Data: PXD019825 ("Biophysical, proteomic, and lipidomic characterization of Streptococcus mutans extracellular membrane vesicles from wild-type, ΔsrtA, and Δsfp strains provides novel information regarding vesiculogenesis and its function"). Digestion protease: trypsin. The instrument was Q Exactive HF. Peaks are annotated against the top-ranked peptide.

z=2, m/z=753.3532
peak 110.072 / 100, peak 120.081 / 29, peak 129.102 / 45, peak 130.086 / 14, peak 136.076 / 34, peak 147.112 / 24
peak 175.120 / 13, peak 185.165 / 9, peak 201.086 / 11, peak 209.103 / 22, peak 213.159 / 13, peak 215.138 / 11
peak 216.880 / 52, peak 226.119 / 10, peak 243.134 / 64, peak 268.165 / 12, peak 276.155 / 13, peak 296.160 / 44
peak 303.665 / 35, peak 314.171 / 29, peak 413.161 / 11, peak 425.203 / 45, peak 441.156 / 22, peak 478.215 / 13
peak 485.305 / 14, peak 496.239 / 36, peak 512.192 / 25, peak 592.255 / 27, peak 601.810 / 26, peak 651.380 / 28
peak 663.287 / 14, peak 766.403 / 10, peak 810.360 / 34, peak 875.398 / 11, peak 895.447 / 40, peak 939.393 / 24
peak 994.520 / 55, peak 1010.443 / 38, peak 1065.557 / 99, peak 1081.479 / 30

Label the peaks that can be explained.
175.120 y1; 651.380 y5; 766.403 y6; 895.447 y7; 994.520 y8; 1065.557 y9; 601.810 y10 2+; 441.156 b4; 512.192 b5; 413.161 a4; 110.072 Imm-H; 136.076 Imm-Y

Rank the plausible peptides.
DGMHAVEDYIISR, 99%

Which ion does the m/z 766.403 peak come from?
Peak at m/z 766.403, assigned y6: the last 6 residues (DYIISR), charge 1+.